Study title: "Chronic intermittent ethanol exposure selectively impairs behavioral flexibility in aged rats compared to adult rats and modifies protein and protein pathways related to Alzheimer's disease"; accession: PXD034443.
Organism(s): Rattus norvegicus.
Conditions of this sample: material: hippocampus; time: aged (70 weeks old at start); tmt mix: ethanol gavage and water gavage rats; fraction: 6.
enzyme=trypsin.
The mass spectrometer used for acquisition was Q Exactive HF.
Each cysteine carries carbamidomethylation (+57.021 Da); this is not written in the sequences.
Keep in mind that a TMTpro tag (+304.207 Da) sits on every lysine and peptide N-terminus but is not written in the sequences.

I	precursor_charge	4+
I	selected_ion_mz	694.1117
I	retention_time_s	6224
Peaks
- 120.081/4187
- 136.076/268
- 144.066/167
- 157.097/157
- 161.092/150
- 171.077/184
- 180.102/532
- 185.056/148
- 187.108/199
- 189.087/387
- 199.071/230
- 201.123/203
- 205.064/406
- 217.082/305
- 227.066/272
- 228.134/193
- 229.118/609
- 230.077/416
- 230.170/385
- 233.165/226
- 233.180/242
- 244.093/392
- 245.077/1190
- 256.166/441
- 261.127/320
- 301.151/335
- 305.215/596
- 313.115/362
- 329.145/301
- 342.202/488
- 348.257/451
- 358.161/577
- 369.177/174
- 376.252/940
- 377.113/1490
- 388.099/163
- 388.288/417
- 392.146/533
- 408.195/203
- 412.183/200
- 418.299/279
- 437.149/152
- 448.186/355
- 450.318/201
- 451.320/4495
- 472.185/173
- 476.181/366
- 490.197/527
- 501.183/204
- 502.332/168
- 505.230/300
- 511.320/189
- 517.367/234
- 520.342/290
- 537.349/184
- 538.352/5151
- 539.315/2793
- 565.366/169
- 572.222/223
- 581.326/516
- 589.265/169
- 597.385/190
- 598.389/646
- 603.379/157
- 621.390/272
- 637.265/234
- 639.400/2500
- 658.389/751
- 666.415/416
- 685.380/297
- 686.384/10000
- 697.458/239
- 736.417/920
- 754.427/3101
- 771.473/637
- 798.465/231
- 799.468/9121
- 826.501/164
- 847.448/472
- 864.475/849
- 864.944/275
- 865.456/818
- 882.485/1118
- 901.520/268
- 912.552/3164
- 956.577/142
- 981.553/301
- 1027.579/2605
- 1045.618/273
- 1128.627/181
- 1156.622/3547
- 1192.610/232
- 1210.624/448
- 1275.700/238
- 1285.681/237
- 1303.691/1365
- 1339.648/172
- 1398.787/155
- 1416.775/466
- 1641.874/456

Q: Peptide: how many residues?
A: It has 19 residues.

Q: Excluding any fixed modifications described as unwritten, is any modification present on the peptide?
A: Yes. Mods: oxidation on M10.

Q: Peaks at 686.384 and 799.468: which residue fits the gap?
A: Subtraction gives 113.084, which matches the residue mass of leucine or isoleucine (L/I) (113.084).

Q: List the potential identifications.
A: AYFILDEFLM(+15.99)GGDVQDTSK
Assignment confidence: high
Competing matches: none

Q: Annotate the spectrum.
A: 120.081 [imm F], 136.076 [imm Y], 161.092 [internal-TS-CO], 171.077 [internal-TS-H2O], 189.087 [internal-TS], 199.071 [internal-DT-H2O], 201.123 [internal-LD-CO], 205.064 [internal-M(+15.99)G], 217.082 [internal-DT], 227.066 [internal-DE-H2O], 228.134 [internal-VQ], 229.118 [internal-LD], 230.077 [internal-GGD], 244.093 [internal-QD], 245.077 [internal-DE], 261.127 [internal-LM(+15.99)], 305.215 [intact tag], 329.145 [internal-GGDV], 342.202 [internal-ILD], 348.257 [a1], 358.161 [internal-LDE], 376.252 [b1], 377.113 [internal-M(+15.99)GGD], 392.146 [internal-DEF], 408.195 [internal-FLM(+15.99)], 451.320 [y1], 505.230 [internal-LDEF], 511.320 [a2], 520.342 [y2-H2O], 538.352 [y2], 539.315 [b2], 621.390 [y3-H2O], 639.400 [y3], 658.389 [a3], 686.384 [b3], 736.417 [y4-H2O], 754.427 [y4], 771.473 [a4], 799.468 [b4], 864.475 [y5-H2O], 865.456 [y5-NH3], 882.485 [y5], 912.552 [b5], 981.553 [y6], 1027.579 [b6], 1128.627 [a7], 1156.622 [b7], 1192.610 [y9-H2O], 1210.624 [y9], 1275.700 [a8], 1285.681 [b8-H2O], 1303.691 [b8], 1339.648 [y10-H2O], 1416.775 [b9]

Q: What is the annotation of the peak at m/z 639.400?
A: The m/z 639.400 peak is y3, meaning the last 3 residues (TSK), charge 1+.

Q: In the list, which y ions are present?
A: y1, y2, y3, y4, y5, y6 and y9.